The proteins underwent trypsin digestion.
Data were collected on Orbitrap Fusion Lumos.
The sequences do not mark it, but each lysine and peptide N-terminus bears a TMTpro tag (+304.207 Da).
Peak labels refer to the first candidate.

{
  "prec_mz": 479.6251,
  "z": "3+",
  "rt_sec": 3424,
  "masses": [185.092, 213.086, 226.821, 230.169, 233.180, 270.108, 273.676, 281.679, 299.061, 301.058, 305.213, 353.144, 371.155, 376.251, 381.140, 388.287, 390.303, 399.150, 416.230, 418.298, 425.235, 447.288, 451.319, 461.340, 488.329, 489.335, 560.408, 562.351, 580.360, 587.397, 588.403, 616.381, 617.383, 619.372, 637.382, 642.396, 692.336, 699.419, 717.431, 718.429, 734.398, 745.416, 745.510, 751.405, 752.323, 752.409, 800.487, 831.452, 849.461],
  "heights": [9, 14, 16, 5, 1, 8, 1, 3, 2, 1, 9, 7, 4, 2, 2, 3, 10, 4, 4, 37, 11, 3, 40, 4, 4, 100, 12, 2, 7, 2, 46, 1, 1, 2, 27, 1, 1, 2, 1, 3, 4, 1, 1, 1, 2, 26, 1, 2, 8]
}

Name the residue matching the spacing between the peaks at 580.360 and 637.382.
The residue mass of glycine (G) is 57.021, which matches the gap of 57.022.

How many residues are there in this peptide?
It has 8 residues.

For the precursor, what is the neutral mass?
It comes to 1435.853 Da, via (m/z − 1.00728) × 3.

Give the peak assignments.
451.319 y1 | 580.360 y2 | 637.382 y3 | 752.409 y4 | 849.461 y5 | 425.235 y5^2 | 418.298 b1 | 489.335 b2 | 588.403 b3 | 800.487 b5 | 562.351 y2-18 | 281.679 y2-18^2 | 619.372 y3-18 | 734.398 y4-18 | 831.452 y5-18 | 416.230 y5-18^2 | 390.303 a1 | 461.340 a2 | 560.408 a3 | 185.092 internal PD-28 | 213.086 internal PD | 270.108 internal PDG | 399.150 internal PDGE | 305.213 cleaved tag

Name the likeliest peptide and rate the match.
IAVPDGEK
Assignment confidence: 99%